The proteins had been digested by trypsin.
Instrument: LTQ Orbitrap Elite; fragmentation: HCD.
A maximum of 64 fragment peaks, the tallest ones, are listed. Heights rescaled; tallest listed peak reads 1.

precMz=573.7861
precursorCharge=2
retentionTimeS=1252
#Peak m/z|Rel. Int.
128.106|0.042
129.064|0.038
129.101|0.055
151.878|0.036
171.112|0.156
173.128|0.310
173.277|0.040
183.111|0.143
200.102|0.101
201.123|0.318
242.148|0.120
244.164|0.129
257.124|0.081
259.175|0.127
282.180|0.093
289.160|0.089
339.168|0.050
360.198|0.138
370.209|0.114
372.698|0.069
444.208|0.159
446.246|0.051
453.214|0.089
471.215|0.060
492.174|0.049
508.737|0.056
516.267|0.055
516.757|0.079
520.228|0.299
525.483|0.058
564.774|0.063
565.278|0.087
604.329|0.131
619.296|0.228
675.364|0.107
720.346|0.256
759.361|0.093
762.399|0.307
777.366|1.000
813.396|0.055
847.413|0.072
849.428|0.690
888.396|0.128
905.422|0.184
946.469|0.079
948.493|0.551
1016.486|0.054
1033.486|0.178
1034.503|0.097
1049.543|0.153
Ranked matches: {"LGAQGTVC(+57.02)AGGR": "99%"}
Mods: carbamidomethylation on C8
Elemental formula: C45H79N17O16S
Theoretical neutral mass: 1145.5611 Da
Cleavages seen: 9 of 11
Neutral mass: 1145.558 Da
Order not fixed by the main ion series: G10-R12
Matched peaks:
777.366 → y8
201.123 → int TV
173.128 → int TV-CO
520.228 → y5
720.346 → y7
619.296 → y6
905.422 → y9
1033.486 → y11
444.208 → y9-H2O^2+
171.112 → b2
183.111 → int TV-H2O
360.198 → y4
888.396 → y9-NH3
242.148 → b3
370.209 → b4
200.102 → int AQ
759.361 → y8-H2O
289.160 → y3
453.214 → y9^2+
565.278 → parent-NH3^2+
257.124 → int GAQ
564.774 → parent-H2O^2+
508.737 → y11-NH3^2+
129.064 → int GA